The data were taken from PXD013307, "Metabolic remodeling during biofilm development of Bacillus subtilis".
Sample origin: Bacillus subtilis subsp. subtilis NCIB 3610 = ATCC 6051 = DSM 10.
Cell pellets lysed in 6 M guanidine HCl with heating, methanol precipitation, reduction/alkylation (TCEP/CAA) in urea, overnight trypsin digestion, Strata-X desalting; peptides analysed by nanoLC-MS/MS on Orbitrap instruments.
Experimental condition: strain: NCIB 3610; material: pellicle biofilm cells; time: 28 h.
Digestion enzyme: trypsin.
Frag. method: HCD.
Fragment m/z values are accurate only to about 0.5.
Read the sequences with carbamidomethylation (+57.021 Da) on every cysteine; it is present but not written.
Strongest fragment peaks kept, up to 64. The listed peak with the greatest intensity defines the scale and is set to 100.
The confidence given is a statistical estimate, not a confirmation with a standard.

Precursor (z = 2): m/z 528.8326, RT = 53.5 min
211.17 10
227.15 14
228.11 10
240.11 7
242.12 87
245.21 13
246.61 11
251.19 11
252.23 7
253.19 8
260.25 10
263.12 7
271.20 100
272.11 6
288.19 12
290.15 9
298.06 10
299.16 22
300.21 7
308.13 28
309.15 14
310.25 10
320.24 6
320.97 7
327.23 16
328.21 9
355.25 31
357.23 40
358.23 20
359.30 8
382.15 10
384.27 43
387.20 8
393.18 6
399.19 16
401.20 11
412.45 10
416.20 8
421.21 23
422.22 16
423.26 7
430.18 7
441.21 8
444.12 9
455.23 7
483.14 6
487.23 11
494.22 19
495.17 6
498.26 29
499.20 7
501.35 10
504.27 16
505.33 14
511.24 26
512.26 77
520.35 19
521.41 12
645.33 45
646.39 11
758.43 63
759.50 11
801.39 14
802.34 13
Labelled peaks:
- 288.19: y2 +IR
- 401.20: y3 +I
- 498.26: y4 +P
- 645.33: y5 +F
- 758.43: y6 +I
- 299.16: b4
- 271.20: a4 or y2-NH3
- 499.20: y4 iso1
- 646.39: y5 iso1
- 759.50: y6 iso1
Interpretation: AGGIIFPIIR
Match probability: 0.99
Other candidates: none found
Calculated mass: 1055.6492 Da | Precursor mass error: +1.4 ppm | Explained intensity: 27% | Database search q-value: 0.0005 | Protein: Putative malate transporter YflS (yflS, O34726) | Protein's organism: Bacillus subtilis | Neutral mass: 1055.651 Da